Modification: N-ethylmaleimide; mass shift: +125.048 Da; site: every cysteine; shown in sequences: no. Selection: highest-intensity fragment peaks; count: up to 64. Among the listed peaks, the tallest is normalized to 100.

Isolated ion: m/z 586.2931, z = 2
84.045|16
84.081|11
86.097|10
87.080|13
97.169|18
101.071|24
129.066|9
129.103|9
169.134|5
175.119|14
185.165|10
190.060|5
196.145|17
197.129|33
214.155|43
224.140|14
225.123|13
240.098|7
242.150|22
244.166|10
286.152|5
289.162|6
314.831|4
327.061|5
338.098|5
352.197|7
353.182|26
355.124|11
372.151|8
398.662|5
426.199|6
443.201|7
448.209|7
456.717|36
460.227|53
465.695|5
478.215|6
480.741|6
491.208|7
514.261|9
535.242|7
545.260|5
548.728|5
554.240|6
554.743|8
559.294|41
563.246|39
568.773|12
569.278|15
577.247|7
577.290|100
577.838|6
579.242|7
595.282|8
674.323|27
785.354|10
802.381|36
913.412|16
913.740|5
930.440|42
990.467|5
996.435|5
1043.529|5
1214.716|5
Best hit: QIQQDVGNNR (high, 99%)
Chemical formula: C46H78N18O18
Precursor error: -2.1 ppm
Explained intensity: 62%
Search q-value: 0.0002
Marked peaks:
  84.045 imm. Q-NH3
  86.097 imm. L/I
  101.071 a(1)
  175.119 y(1)
  214.155 a(2)
  224.140 b(2)-H2O
  225.123 b(2)-NH3
  242.150 b(2)
  289.162 y(2)
  352.197 b(3)-H2O
  353.182 b(3)-NH3
  372.151 int(QQD)
  443.201 y(4)-NH3
  456.717 y(8)-H2O 2+
  460.227 y(4)
  559.294 y(5)
  577.290 p-H2O 2+
  595.282 b(5)-H2O
  674.323 y(6)
  785.354 y(7)-NH3
  802.381 y(7)
  913.412 y(8)-NH3
  930.440 y(8)
  1043.529 y(9)

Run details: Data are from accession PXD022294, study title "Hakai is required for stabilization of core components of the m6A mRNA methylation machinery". The biological material was derived from Drosophila melanogaster. Recorded for this sample: strain: S2R+; material: cells; genotype: control knockdown (lacZ dsRNA). Proteolysis was carried out with trypsin. Precursors were fragmented using HCD; instrument: Q Exactive Plus.